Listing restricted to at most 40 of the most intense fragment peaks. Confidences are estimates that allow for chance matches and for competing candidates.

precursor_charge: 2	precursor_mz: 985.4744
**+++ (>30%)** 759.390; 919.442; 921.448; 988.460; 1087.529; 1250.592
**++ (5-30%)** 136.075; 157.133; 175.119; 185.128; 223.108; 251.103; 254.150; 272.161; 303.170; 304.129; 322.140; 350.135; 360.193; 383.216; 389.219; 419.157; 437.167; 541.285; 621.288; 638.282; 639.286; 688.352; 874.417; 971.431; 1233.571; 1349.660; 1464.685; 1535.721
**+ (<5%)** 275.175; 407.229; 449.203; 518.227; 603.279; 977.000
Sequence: LASYADVYVNDAFGTAHR (near certain)
Calculated monoisotopic mass: 1968.9330 Da
Mass error: +0.6 ppm
Intensity explained: 66%
Backbone bonds with an ion: 14 of 17
Precursor neutral mass: 1968.934 Da
Order not fixed by the main ion series: L1-A2, G14-T15, A16-H17
Fragment ions: {"y11": 1250.592, "y10": 1087.529, "y7": 759.390, "y9": 988.460, "y13": 1464.685, "y12": 1349.660, "y1": 175.119, "b2": 185.128, "Y immonium": 136.075, "y14": 1535.721, "b3": 272.161, "int. SY": 251.103, "int. SYAD": 437.167, "int. ASY": 322.140, "int. YAD": 350.135, "int. SY-CO": 223.108, "y5": 541.285, "y6": 688.352, "b3-H2O": 254.150, "int. ASY-H2O": 304.129, "y8": 874.417, "y11-NH3": 1233.571, "y3": 383.216, "b6": 621.288, "y9-NH3": 971.431, "a2": 157.133, "b6-H2O": 603.279, "int. YADV": 449.203}

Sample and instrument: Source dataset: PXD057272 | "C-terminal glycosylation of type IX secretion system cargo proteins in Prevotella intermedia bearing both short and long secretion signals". The sample derives from Prevotella intermedia ATCC 25611 = DSM 20706. The sample: strain: ATCC 25611; medium: brain-heart infusion and tryptic soy broth with hemin, vitamin K and cysteine; time: 24 h growth. Proteins were digested with trypsin. Mass spectrometer used: Orbitrap Fusion Lumos.